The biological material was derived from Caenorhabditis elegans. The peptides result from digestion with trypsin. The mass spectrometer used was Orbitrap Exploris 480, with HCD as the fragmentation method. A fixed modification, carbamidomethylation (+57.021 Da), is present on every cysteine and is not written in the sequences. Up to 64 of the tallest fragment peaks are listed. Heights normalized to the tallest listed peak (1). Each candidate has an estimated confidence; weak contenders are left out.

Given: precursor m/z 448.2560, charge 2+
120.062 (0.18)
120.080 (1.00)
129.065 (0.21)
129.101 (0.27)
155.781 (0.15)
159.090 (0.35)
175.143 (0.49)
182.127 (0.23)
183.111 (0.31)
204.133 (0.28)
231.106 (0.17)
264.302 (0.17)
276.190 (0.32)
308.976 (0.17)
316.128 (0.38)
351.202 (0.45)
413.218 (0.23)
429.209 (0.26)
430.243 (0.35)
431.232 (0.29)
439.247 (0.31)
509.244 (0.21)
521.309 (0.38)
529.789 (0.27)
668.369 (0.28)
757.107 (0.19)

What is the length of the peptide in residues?
8 residues.

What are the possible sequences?
QVFGIFGK
P(correct): 0.99

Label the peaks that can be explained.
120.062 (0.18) ?
120.080 (1.00) imm. F
129.065 (0.21) ?
129.101 (0.27) y1-H2O
155.781 (0.15) ?
159.090 (0.35) ?
175.143 (0.49) ?
182.127 (0.23) ?
183.111 (0.31) ?
204.133 (0.28) y2
231.106 (0.17) ?
264.302 (0.17) ?
276.190 (0.32) ?
308.976 (0.17) ?
316.128 (0.38) ?
351.202 (0.45) y3
413.218 (0.23) ?
429.209 (0.26) ?
430.243 (0.35) ?
431.232 (0.29) ?
439.247 (0.31) prec-H2O^2
509.244 (0.21) ?
521.309 (0.38) y5
529.789 (0.27) ?
668.369 (0.28) y6
757.107 (0.19) ?

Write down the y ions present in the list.
y2, y3, y5 and y6.

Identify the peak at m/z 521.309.
The identity of the m/z 521.309 peak is y5: the last 5 residues (GIFGK), charge 1+.

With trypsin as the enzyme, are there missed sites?
None present.

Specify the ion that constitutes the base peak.
The ion observed at m/z 120.080 is imm. F. It represents the immonium ion of phenylalanine.